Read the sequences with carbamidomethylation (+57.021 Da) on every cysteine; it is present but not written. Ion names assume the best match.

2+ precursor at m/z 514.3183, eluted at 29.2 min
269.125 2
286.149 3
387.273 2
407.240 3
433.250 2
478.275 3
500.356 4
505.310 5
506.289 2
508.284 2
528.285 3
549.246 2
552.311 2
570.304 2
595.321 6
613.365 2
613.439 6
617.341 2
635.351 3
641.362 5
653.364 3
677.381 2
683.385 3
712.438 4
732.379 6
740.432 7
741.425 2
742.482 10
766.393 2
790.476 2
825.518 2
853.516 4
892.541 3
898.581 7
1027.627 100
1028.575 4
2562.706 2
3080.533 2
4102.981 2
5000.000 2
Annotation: 269.125 is b2-17, 286.149 is b2, 387.273 is y3, 500.356 is y4, 505.310 is precursor-18^2, 528.285 is b4, 613.365 is a5, 613.439 is y5, 641.362 is b5, 712.438 is a6, 740.432 is b6, 742.482 is y6, 825.518 is a7, 853.516 is b7, 898.581 is y7, 1027.627 is precursor
Potential peptides:
1. EREIIVLR [99%]
Molecular formula: C45H82N14O13
Calculated mass: 1026.6186 Da
Error: +3.4 ppm
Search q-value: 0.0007
Observed mass: 1026.622 Da
Residues whose order the peaks leave open: none

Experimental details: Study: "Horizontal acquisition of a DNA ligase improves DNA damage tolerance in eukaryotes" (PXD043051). Sample source (organism): Adineta vaga. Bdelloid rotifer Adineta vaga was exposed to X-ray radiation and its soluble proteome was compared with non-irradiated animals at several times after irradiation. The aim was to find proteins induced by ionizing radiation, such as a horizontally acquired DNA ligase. Conditions of this sample: material: whole animal soluble protein extract. Proteins were cut into peptides with trypsin. Source instrument: timsTOF Pro.